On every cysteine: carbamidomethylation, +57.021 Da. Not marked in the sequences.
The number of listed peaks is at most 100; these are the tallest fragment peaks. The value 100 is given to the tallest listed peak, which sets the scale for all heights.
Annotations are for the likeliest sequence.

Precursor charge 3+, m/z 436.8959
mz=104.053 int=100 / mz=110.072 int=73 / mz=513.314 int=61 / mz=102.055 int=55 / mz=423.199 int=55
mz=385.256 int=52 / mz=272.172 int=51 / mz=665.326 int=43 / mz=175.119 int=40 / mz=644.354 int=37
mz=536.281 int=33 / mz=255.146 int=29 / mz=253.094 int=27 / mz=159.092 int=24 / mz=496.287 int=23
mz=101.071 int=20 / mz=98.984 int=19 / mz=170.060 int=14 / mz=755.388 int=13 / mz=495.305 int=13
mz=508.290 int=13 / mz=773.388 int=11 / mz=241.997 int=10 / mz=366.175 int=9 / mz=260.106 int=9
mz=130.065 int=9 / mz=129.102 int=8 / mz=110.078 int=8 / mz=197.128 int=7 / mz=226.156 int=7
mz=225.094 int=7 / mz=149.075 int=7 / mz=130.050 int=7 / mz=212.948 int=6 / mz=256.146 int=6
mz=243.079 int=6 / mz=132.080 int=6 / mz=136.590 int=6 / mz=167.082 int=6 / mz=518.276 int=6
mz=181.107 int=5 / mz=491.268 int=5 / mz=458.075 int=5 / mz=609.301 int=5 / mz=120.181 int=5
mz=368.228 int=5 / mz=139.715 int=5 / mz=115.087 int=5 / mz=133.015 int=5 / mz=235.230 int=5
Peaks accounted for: 175.119 is y1 | 272.172 is y2 | 136.590 is y2++ | 385.256 is y3 | 513.314 is y4 | 644.354 is y5 | 253.094 is b2 | 366.175 is b3 | 423.199 is b4 | 536.281 is b5 | 665.326 is b6 | 255.146 is y2-NH3 | 368.228 is y3-NH3 | 495.305 is y4-H2O | 496.287 is y4-NH3 | 755.388 is y6-H2O | 518.276 is b5-H2O | 508.290 is a5 | 260.106 is internal-MQ | 101.071 is imm(Q) | 102.055 is imm(E) | 104.053 is imm(M) | 110.072 is imm(H)
Sequence: HDLGLEMQLPR
How sure: 99%
Mods: none | Error: +0.2 ppm | Share of listed intensity explained: 78% | Bond coverage: 9 of 10 | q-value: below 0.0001 | Taxon: Leishmania tarentolae | Order taken from the database: H1-D2

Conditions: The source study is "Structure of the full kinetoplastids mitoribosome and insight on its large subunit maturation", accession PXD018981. Species listed for the study: Leishmania tarentolae and Trypanosoma cruzi cruzi. Proteins were cut into peptides with trypsin. Recorded on Q Exactive.